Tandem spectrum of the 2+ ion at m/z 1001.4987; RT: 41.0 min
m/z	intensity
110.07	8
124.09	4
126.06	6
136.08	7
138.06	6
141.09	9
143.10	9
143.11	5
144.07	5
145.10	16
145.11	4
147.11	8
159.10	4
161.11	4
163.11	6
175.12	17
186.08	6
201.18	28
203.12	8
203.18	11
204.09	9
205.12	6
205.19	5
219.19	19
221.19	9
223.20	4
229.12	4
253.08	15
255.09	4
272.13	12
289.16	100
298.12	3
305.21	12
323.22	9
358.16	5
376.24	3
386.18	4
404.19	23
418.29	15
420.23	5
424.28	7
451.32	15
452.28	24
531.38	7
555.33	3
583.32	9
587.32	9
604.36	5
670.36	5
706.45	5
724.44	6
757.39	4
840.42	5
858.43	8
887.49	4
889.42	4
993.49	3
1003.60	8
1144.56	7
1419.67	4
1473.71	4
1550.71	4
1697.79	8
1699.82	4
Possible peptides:
1. [iTRAQ8plex]-FMSSTPTTVNLDN[Deamidated]NR - 0.99
Calculated mass: 2000.9780 Da; Explained intensity: 40%; Cleavages seen: 8 of 14; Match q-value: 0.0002; Source protein: Oplophorus-luciferin 2-monooxygenase non-catalytic subunit (C7M84_006062, A0A423TG08)
Peak assignments:
ion	m/z
y1	175.12
y2	289.16
y3	404.19
y10	1144.56
y13	1419.67
y14	1550.71
b1	452.28
b2	583.32
b3	670.36
b4	757.39
b5	858.43
y2-NH3	272.13
y3-H2O	386.18
b5-H2O	840.42
a1	424.28
a2	555.33

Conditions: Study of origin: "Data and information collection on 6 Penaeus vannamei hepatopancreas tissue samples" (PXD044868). The specimen is from Penaeus vannamei. The proteins underwent trypsin digestion. Which instrument? Q Exactive HF.